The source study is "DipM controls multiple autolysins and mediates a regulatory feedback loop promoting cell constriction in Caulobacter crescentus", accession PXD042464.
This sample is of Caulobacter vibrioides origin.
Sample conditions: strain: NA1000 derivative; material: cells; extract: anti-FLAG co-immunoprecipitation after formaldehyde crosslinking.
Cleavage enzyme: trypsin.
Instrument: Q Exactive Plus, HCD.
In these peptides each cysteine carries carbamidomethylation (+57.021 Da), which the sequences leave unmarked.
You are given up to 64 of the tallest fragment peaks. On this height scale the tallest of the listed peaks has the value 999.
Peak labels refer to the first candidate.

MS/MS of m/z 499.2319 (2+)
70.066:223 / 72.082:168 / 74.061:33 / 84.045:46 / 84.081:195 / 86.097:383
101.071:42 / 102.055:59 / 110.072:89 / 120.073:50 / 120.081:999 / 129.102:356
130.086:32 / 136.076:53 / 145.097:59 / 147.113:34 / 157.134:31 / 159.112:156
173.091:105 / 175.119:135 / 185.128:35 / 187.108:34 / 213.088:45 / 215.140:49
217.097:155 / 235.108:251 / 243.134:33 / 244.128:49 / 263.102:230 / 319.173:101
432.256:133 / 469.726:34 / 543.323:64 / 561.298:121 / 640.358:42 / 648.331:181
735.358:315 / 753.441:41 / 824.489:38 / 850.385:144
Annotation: y1 = 175.12; y3 = 319.17; y4 = 432.26; y5 = 561.30; y6 = 648.33; y7 = 735.36; y8 = 850.39; b2 = 263.10; a2 = 235.11; internal EI-CO = 215.14; internal EI = 243.13; immonium E-H2O = 84.05; immonium L/I = 86.10; immonium E = 102.06; immonium F = 120.08
Best candidate: FDSSEISGR
Confidence: confident
PTMs: none
Calculated mass: 996.4512 Da
Error: -2.0 ppm
Intensity explained: 60%
Backbone bonds with an ion: 7 of 8
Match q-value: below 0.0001
Protein: 2-polyprenyl-6-methoxyphenol hydroxylase (CCNA_00106, A0A0H3C4H9)
Location: 108-116
Protein's organism: Caulobacter vibrioides
Order not fixed by the main ion series: S7-G8